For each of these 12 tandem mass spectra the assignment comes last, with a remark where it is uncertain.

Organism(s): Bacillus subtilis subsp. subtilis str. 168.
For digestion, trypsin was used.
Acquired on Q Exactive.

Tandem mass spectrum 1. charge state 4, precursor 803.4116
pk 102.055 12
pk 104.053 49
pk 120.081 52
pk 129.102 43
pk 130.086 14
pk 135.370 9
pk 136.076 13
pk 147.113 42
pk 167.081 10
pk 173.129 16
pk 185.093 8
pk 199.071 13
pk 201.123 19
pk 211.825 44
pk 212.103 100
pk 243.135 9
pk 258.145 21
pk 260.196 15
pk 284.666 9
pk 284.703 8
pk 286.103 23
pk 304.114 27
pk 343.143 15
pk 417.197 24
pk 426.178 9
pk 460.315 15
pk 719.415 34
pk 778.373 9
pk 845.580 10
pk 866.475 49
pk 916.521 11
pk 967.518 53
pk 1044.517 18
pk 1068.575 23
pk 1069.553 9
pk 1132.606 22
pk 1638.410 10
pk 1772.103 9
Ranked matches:
1. SSELQKEIEKESGLEIPNMTTFMQSLIK (strong)
Theoretical neutral mass: 3209.6200 Da
Labelled peaks: 212.10: PN internal; 967.52: y(8); 120.08: imm. F; 866.48: y(7); 104.05: imm. M; 129.10: y(1)-H2O; 147.11: y(1); 719.42: y(6); 304.11: b(3); 417.20: b(4); 1068.58: y(9); 286.10: b(3)-H2O; 258.15: KE internal; 201.12: SL internal; 1044.52: b(9); 173.13: SL-CO internal; 460.32: y(4); 260.20: y(2); 343.14: PNM internal; 130.09: y(1)-NH3; 102.06: imm. E; 243.14: EL internal

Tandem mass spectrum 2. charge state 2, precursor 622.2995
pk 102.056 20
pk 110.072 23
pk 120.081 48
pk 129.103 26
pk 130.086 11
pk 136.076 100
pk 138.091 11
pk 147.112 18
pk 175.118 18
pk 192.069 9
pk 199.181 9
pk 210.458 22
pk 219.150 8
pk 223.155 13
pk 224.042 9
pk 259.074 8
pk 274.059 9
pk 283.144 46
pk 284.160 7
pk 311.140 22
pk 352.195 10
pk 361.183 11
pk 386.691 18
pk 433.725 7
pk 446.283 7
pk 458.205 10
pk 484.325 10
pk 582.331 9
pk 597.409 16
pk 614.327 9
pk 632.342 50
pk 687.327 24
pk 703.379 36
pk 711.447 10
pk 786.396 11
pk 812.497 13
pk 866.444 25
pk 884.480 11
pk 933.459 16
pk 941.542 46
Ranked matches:
1. FYFVSAC[+71.0371]AHK (strong)
Labelled peaks: 136.08: imm. Y; 120.08: imm. F; 283.14: a(2); 129.10: y(1)-H2O; 687.33: y(6); 110.07: imm. H; 311.14: b(2); 147.11: y(1); 933.46: y(8); 786.40: y(7); 130.09: y(1)-NH3; 458.21: b(3)

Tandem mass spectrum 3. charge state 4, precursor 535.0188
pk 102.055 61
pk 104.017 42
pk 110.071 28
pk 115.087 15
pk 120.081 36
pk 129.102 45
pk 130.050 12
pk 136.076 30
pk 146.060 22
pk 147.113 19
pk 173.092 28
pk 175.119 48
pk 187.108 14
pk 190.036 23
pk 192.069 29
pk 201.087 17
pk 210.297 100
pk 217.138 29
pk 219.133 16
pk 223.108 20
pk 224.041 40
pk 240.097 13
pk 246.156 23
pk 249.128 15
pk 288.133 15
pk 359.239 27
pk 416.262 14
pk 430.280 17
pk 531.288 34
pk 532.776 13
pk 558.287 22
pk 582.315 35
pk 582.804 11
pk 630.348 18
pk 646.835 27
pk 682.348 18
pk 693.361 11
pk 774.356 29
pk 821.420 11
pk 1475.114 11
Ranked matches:
1. KNISDSEAEVSRFDEAIAR (very strong)
Theoretical neutral mass: 2136.0447 Da
Labelled peaks: 102.06: imm. E; 175.12: y(1); 120.08: imm. F; 582.32: y(10)++; 774.36: b(7); 359.24: y(3); 646.84: y(11)++; 246.16: y(2); 558.29: b(5); 682.35: y(12)++; 430.28: y(4); 532.78: y(9)++; 821.42: y(7)

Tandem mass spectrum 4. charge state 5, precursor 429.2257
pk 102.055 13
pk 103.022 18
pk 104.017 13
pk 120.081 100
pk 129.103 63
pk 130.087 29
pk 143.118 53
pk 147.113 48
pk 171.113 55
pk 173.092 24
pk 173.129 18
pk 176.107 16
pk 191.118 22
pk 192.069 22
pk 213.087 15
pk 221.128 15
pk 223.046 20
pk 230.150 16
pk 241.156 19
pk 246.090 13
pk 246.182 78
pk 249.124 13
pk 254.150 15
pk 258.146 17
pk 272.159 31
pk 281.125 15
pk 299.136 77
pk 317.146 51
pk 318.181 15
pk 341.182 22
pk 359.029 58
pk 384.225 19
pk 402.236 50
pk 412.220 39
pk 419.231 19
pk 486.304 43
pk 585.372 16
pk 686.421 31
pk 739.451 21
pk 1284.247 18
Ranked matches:
1. VAFTPDEEIGRGPHKFDVK (strong)
Theoretical neutral mass: 2141.0906 Da
Labelled peaks: 120.08: imm. F; 246.18: y(2); 129.10: y(1)-H2O; 171.11: b(2); 143.12: a(2); 147.11: y(1); 130.09: y(1)-NH3; 419.23: b(4); 318.18: b(3); 102.06: imm. E

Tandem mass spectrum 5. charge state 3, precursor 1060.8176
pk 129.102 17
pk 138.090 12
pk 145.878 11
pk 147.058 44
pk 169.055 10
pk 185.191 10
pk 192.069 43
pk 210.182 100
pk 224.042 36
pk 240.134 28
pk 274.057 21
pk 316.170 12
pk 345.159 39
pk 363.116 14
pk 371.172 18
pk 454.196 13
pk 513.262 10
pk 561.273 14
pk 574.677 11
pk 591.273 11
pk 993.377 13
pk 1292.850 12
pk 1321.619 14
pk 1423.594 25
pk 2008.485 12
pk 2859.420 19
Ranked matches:
1. IGC[+71.0371]MIAATTTYPM[+15.9949]TSKPEDVFAAM[+15.9949]ENER (weak)
2. IGC[+71.0371]M[+15.9949]IAATTTYPMTSKPEDVFAAM[+15.9949]ENER (very weak)
Too few site-determining ions to place the modification firmly.
Labelled peaks (top candidate): 345.16: b(3); 1423.59: y(12)

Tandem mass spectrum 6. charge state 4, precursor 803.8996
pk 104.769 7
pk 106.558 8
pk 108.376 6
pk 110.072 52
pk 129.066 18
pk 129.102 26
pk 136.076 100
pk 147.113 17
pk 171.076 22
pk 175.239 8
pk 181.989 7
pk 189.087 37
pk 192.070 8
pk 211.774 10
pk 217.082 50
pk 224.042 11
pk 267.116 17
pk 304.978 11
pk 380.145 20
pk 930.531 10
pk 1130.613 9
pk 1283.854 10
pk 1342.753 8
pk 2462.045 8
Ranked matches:
1. TDYMEPVTHTESGTAHIVLAEGDNSIVVVK (weak)
Labelled peaks: 136.08: imm. Y; 110.07: imm. H; 217.08: b(2); 189.09: a(2); 129.10: y(1)-H2O; 380.15: b(3); 147.11: y(1); 930.53: y(9); 1130.61: y(11); 1342.75: y(13)

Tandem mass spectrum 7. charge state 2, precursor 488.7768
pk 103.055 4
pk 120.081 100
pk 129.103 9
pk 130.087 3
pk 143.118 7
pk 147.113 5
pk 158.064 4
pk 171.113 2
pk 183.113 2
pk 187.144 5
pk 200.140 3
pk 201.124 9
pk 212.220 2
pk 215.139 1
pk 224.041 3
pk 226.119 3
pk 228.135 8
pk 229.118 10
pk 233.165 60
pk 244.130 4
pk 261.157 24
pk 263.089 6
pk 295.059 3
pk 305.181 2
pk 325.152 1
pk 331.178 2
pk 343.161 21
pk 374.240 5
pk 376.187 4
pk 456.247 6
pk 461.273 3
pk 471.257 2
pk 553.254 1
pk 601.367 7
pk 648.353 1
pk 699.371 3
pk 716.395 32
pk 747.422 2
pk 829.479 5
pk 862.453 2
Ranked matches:
1. FIDINLNK (very strong)
Theoretical neutral mass: 975.5389 Da
Labelled peaks: 120.08: imm. F; 233.17: a(2); 716.40: b(6); 261.16: b(2); 343.16: DIN internal; 229.12: ID internal; 129.10: y(1)-H2O; 201.12: ID-CO internal; 228.14: IN internal; 601.37: y(5); 456.25: IDIN internal; 829.48: y(7); 147.11: y(1); 374.24: y(3); 376.19: b(3); 244.13: y(2)-NH3; 200.14: IN-CO internal; 130.09: y(1)-NH3; 699.37: b(6)-NH3; 471.26: b(4)-H2O

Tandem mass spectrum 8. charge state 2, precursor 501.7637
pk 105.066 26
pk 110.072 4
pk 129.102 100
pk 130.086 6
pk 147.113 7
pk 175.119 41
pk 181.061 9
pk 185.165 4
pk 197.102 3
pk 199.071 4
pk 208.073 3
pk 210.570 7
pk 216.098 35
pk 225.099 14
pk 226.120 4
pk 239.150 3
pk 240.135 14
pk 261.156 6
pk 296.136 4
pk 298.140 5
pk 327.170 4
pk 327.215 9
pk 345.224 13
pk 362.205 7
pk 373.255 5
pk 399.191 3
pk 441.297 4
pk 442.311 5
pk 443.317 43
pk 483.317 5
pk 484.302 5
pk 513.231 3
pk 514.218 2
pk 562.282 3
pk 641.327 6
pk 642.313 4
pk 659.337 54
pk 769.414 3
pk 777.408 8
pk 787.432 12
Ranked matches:
1. SQKPAETNK (very strong)
Theoretical neutral mass: 1001.5142 Da
Labelled peaks: 129.10: y(1)-H2O; 659.34: y(6); 216.10: b(2); 787.43: y(7); 147.11: y(1); 362.21: y(3); 641.33: b(6); 130.09: y(1)-NH3; 261.16: y(2); 298.14: PAE internal; 199.07: b(2)-NH3; 327.17: b(3)-NH3; 642.31: y(6)-NH3; 399.19: PAET internal; 562.28: y(5); 513.23: PAETN internal

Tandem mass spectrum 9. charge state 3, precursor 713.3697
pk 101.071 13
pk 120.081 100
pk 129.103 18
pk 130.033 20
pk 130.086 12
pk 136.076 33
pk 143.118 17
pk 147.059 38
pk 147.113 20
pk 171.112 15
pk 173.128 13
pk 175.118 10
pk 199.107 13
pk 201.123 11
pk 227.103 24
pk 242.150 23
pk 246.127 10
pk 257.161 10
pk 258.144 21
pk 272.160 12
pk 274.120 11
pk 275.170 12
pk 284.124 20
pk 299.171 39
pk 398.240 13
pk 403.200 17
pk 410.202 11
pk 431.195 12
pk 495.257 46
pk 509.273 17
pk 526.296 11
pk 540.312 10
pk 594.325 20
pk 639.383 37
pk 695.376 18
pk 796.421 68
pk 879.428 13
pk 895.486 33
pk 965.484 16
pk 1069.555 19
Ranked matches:
1. IQGIQVPEGFC[+71.0371]VTTVGYQK (strong)
Labelled peaks: 120.08: imm. F; 796.42: y(7); 495.26: y(4); 299.17: b(3); 639.38: b(6); 136.08: imm. Y; 895.49: y(8); 227.10: PE internal; 242.15: b(2); 258.14: y(2)-NH3; 594.33: y(5); 147.11: y(1); 284.12: PEG internal; 1069.56: p++; 695.38: y(6); 129.10: y(1)-H2O; 143.12: GI-CO internal; 171.11: GI internal; 173.13: VT-CO internal; 101.07: imm. Q; 398.24: GIQV internal; 199.11: PE-CO internal; 130.09: y(1)-NH3; 275.17: y(2); 431.20: PEGF internal; 274.12: C[+71.0371]V internal; 201.12: VT internal; 257.16: y(2)-H2O; 246.13: C[+71.0371]V-CO internal; 540.31: b(5)

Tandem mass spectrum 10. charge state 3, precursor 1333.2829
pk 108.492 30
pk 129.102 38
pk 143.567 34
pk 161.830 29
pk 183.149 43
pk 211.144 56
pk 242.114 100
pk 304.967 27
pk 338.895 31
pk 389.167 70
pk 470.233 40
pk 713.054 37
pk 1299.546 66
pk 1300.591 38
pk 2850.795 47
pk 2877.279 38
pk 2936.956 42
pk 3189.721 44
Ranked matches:
1. TSAEMVDWYEELVSKYPIISIEDGLDENDWEGHK (weak)
Labelled peaks: 242.11: b(3)-H2O; 389.17: b(4); 1299.55: y(11); 470.23: y(4); 129.10: y(1)-H2O

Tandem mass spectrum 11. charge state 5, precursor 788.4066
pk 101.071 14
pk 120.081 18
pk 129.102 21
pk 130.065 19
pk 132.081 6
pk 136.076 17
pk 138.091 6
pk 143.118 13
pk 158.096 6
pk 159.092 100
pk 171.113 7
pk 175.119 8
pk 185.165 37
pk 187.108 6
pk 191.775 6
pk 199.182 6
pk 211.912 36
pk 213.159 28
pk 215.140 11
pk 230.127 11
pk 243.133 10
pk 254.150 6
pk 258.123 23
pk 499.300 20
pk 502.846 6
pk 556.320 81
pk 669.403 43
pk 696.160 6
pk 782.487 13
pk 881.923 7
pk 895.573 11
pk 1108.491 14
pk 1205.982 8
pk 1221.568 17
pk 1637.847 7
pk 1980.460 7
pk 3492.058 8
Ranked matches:
1. SAQEQGKDYTIWAVSGDSVQNHIDKADVLLLGPQVR (weak)
Labelled peaks: 159.09: imm. W; 556.32: y(5); 669.40: y(6); 185.17: VL-CO internal; 213.16: VL internal; 258.12: WA internal; 499.30: y(4); 136.08: imm. Y; 1221.57: b(11); 1108.49: b(10); 101.07: imm. Q; 143.12: AV-CO internal; 782.49: y(7); 895.57: y(8); 215.14: TI internal; 230.13: WA-CO internal; 175.12: y(1); 171.11: AV internal; 187.11: VS internal

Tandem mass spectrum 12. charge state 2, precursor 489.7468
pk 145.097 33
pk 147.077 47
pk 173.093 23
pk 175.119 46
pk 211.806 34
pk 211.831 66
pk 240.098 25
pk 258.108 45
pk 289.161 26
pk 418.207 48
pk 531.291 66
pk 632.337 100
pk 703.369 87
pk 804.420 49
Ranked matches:
1. SSTATLENR (very strong)
Theoretical neutral mass: 977.4778 Da
Labelled peaks: 632.34: y(5); 703.37: y(6); 531.29: y(4); 804.42: y(7); 418.21: y(3); 147.08: a(2); 175.12: y(1); 258.11: b(3)-H2O; 145.10: TA-CO internal; 289.16: y(2); 173.09: TA internal